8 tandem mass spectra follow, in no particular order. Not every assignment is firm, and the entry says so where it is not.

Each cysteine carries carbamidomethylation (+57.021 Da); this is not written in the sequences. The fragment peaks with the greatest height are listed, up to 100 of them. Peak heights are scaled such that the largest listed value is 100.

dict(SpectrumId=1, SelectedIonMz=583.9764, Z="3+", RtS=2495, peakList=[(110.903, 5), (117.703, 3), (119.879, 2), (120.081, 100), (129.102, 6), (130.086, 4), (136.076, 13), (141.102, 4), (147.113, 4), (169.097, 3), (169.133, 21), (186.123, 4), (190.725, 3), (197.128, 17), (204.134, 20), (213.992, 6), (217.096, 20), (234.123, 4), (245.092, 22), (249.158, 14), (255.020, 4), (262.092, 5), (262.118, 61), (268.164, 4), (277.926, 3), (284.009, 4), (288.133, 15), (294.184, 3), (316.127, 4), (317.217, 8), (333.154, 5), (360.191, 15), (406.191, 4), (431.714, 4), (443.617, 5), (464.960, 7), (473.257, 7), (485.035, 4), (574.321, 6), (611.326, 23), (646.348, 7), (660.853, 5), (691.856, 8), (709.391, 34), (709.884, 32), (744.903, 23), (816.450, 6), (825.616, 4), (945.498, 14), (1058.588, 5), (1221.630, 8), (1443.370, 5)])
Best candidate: FNAPVYLENKEQIGK
Reliability: confident, 99%
Runners-up: none in contention
PTMs: none
Observed mass: 1748.907 Da
Matched peaks:
147.113	y1
204.134	y2
317.217	y3
574.321	y5
816.450	y7
945.498	y8
473.257	y8^2
1058.588	y9
1221.630	y10
611.326	y10^2
660.853	y11^2
709.391	y12^2
744.903	y13^2
262.118	b2
333.154	b3
129.102	y1-18
130.086	y1-17
186.123	y2-18
245.092	b2-17
316.127	b3-17
234.123	a2
141.102	internal-AP-28
169.097	internal-AP
169.133	internal-PV-28
197.128	internal-PV
268.164	internal-APV
360.191	internal-PVY
120.081	immonium F
136.076	immonium Y

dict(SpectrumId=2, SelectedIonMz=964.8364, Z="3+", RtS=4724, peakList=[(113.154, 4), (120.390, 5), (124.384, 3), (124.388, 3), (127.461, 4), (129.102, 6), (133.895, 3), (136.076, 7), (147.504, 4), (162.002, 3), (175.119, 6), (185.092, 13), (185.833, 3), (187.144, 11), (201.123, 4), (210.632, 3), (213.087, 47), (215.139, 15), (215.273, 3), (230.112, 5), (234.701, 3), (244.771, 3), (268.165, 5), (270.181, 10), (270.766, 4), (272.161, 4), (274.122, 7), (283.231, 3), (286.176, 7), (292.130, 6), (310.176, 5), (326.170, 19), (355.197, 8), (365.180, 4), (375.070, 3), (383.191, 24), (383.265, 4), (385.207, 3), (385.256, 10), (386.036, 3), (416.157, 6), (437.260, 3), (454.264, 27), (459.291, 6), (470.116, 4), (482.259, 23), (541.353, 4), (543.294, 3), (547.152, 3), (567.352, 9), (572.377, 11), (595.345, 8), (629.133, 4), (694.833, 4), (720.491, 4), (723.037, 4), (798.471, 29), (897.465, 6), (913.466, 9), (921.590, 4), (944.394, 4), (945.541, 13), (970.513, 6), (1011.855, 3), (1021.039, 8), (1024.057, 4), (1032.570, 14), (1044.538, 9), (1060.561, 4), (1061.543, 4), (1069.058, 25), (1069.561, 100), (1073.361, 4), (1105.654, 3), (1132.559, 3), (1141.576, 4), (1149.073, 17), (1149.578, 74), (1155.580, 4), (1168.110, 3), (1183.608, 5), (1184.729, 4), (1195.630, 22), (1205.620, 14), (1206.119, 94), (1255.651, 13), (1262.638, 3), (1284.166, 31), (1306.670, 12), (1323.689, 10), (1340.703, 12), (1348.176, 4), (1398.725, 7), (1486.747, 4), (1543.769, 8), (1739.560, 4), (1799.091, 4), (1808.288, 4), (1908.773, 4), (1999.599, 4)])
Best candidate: PDLGVLCPTGCQLQEALLQ[Deamidated]QERPIR
Reliability: doubtful, 35%
Runners-up: PDLGVLCPTGCQLQ[Deamidated]EALLQQERPIR (doubtful, 25%); PDLGVLCPTGCQ[Deamidated]LQEALLQQERPIR (doubtful, 20%); PDLGVLCPTGCQLQEALLQQ[Deamidated]ERPIR (doubtful, 10%)
Positional isomers that this scan does not fully resolve.
Observed mass: 2891.487 Da
Matched peaks (top candidate):
175.119	y1
385.256	y3
541.353	y4
798.471	y6
970.513	y16^2
1021.039	y17^2
1069.561	y18^2
1149.578	y19^2
1206.119	y20^2
1255.651	y21^2
1284.166	y22^2
1340.703	y23^2
213.087	b2
326.170	b3
383.191	b4
482.259	b5
595.345	b6
1060.561	y18-18^2
365.180	b4-18
185.092	a2
355.197	a4
454.264	a5
567.352	a6
270.181	internal-LGV
274.122	internal-LC
383.265	internal-LGVL
385.207	internal-DLGV

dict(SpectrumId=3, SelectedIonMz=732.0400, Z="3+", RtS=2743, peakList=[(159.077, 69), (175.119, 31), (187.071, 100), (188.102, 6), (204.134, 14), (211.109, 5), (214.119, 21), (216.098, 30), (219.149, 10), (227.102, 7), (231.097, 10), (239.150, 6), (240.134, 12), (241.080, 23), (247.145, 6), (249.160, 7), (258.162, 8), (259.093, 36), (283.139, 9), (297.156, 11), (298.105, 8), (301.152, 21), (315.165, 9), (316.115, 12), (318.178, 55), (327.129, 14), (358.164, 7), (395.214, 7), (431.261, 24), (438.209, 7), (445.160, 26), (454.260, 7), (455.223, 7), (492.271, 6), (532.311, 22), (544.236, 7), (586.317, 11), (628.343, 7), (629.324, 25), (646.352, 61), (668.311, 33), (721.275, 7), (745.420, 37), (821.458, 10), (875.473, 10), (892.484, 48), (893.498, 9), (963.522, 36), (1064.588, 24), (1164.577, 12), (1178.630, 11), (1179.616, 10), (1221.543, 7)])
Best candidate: GEEEVNTEKLTAFVNTLNGK isolated at M+1
Reliability: fairly confident, 90%
Runners-up: none in contention
PTMs: none
Observed mass: 2193.098 Da (M+1 peak)
Matched peaks:
204.134	y2
318.178	y3
431.261	y4
532.311	y5
646.352	y6
745.420	y7
892.484	y8
963.522	y9
1064.588	y10
187.071	b2
316.115	b3
445.160	b4
301.152	y3-17
628.343	y6-18
629.324	y6-17
315.165	y6-17^2
875.473	y8-17
298.105	b3-18
159.077	a2
188.102	internal-NT-28
214.119	internal-VN
216.098	internal-NT
219.149	internal-FV-28
231.097	internal-TE
241.080	internal-EE-18
247.145	internal-FV
259.093	internal-EE
358.164	internal-EEV

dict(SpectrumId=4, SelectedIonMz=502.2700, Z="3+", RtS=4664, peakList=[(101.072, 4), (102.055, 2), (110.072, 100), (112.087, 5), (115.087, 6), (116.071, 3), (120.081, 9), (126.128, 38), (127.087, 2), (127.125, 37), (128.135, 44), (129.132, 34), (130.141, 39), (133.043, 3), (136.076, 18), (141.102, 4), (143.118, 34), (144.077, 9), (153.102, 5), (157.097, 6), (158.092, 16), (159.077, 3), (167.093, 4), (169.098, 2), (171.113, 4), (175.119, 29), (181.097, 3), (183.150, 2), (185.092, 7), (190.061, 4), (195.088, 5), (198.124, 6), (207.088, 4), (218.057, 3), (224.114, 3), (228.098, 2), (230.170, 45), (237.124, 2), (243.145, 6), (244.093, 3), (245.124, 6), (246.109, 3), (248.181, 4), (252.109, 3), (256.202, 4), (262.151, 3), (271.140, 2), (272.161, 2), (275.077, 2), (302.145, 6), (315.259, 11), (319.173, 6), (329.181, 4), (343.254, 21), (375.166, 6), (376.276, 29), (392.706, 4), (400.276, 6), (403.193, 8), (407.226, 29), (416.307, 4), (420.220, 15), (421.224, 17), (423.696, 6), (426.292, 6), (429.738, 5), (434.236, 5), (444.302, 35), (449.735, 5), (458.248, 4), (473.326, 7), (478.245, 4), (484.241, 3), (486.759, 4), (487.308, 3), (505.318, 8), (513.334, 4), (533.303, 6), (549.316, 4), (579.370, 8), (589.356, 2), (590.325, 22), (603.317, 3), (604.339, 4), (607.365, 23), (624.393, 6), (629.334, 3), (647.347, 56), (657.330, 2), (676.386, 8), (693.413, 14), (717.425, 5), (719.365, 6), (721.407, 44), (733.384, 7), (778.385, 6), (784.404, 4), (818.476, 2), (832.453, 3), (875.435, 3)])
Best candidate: TKLTYNHGGITGSR
Reliability: confident, 99%
Runners-up: none in contention
PTMs: none
Observed mass: 1503.788 Da
Matched peaks:
175.119	y1
262.151	y2
319.173	y3
420.220	y4
533.303	y5
590.325	y6
647.347	y7
784.404	y8
392.706	y8^2
158.092	y1-17
245.124	y2-17
302.145	y3-17
403.193	y4-17
629.334	y7-18
657.330	b13-17^2
228.098	internal-TGS-18
246.109	internal-TGS
252.109	internal-HGG
272.161	internal-GIT
329.181	internal-GGIT
110.072	immonium H
112.087	immonium R-17
136.076	immonium Y

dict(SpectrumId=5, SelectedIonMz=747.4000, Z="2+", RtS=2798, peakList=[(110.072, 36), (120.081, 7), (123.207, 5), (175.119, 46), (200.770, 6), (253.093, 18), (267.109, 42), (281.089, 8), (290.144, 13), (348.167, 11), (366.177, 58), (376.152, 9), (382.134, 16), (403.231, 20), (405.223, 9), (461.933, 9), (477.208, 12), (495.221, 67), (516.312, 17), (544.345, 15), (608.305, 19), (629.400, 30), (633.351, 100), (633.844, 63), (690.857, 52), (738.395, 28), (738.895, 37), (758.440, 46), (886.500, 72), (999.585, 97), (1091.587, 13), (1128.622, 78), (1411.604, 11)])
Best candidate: IDHELQELLIDR
Reliability: confident, 99%
Runners-up: none in contention
PTMs: none
Observed mass: 1492.785 Da
Matched peaks:
175.119	y1
290.144	y2
403.231	y3
516.312	y4
629.400	y5
758.440	y6
886.500	y7
999.585	y8
1128.622	y9
633.351	y10^2
690.857	y11^2
366.177	b3
495.221	b4
608.305	b5
348.167	b3-18
477.208	b4-18
738.395	parent-18^2
738.895	parent-17^2
253.093	internal-DH
267.109	internal-HE
382.134	internal-DHE
110.072	immonium H

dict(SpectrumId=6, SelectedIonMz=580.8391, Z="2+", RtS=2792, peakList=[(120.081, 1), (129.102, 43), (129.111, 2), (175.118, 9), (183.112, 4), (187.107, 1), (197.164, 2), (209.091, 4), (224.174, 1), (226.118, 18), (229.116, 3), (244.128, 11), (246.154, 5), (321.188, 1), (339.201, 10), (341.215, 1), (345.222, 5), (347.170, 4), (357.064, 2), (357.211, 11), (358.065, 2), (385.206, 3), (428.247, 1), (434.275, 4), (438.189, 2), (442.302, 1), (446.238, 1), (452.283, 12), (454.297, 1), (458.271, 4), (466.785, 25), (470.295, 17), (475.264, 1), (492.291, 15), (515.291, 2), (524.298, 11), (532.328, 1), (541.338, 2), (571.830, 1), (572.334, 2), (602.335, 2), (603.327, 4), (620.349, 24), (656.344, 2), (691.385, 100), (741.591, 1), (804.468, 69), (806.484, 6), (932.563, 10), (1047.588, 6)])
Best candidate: IDKLAQFVAR
Reliability: confident, 99%
Runners-up: none in contention
PTMs: none
Observed mass: 1159.664 Da
Matched peaks:
175.118	y1
246.154	y2
345.222	y3
492.291	y4
620.349	y5
691.385	y6
804.468	y7
932.563	y8
466.785	y8^2
1047.588	y9
524.298	y9^2
229.116	b2
357.211	b3
470.295	b4
458.271	b8^2
475.264	y4-17
603.327	y5-17
515.291	y9-18^2
339.201	b3-18
452.283	b4-18
442.302	a4
571.830	parent-18^2
244.128	internal-DK
347.170	internal-AQF
428.247	internal-DKLA
446.238	internal-AQFV
120.081	immonium F
129.111	immonium R
572.334	parent-18^2 isotope

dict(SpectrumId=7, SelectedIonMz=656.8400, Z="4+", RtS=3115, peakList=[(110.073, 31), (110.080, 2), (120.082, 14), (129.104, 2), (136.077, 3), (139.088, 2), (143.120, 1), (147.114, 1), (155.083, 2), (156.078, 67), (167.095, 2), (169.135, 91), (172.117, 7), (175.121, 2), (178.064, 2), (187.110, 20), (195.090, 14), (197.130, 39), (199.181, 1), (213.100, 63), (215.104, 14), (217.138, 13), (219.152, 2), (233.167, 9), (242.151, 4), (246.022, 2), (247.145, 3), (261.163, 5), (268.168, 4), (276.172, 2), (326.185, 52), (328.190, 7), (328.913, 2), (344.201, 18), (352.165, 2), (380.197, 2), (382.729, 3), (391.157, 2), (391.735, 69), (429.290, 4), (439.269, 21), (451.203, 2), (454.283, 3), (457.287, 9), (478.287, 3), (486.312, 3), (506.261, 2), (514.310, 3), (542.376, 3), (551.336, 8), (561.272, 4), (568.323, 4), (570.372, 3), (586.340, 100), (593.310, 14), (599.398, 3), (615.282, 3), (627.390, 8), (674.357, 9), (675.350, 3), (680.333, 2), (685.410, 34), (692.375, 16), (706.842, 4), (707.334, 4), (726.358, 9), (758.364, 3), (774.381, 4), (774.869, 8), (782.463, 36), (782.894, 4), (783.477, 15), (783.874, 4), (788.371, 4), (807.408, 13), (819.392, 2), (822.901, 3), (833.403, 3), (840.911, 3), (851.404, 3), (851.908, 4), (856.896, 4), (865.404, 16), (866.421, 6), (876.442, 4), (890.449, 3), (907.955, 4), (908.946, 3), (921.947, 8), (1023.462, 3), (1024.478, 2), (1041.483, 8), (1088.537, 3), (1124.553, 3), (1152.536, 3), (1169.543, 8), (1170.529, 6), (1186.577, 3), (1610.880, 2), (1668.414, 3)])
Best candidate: DVLQHVDSM[Oxidation]QKDYPGLPVFLLGH
Reliability: confident, 99%
Runners-up: none in contention
PTMs: oxidation on M9
Observed mass: 2623.331 Da
Matched peaks:
156.078	y1
213.100	y2
326.185	y3
439.269	y4
586.340	y5
685.410	y6
782.463	y7
391.735	y7^2
215.104	b2
328.190	b3
593.310	b5
692.375	b6
807.408	b7
1041.483	b9
1169.543	b10
788.371	b13^2
865.404	b15^2
921.947	b16^2
195.090	y2-18
675.350	b6-17
1023.462	b9-18
856.896	b15-17^2
187.110	a2
155.083	internal-PG
169.135	internal-PV-28
197.130	internal-PV
219.152	internal-VF-28
233.167	internal-FL-28
242.151	internal-LQ
247.145	internal-VF
261.163	internal-FL
268.168	internal-PGL
344.201	internal-PVF
352.165	internal-HVD
457.287	internal-LPVF
570.372	internal-PVFLL
627.390	internal-PVFLLG
110.073	immonium H
120.082	immonium F
136.077	immonium Y

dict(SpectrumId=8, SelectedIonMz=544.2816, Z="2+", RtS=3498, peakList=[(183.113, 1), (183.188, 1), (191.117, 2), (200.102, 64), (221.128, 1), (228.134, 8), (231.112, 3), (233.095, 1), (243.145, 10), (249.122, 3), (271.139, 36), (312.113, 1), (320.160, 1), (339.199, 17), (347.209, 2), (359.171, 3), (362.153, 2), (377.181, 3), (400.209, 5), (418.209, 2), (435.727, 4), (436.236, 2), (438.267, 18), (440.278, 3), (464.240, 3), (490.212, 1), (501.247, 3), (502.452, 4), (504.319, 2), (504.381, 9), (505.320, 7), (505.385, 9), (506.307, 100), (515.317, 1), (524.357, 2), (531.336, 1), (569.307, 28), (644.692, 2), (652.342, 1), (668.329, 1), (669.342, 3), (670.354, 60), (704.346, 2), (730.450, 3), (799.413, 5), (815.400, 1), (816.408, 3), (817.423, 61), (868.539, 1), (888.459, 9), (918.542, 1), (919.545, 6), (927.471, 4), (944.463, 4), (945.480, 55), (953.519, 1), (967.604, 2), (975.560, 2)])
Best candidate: [Carbamyl]-VQFTEKHR
Reliability: fairly confident, 90%
Runners-up: none in contention
PTMs: carbamylation on the N-terminus
Observed mass: 1086.549 Da
Matched peaks:
569.307	y4
670.354	y5
817.423	y6
945.480	y7
271.139	b2
418.209	b3
652.342	y5-18
799.413	y6-18
400.209	y6-18^2
927.471	y7-18
464.240	y7-18^2
501.247	b4-18
243.145	a2
221.128	internal-FT-28
231.112	internal-FT-18
249.122	internal-FT
359.171	internal-QFT-18
377.181	internal-QFT

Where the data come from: The sample was prepared from Homo sapiens. The peptide ions were fragmented by HCD.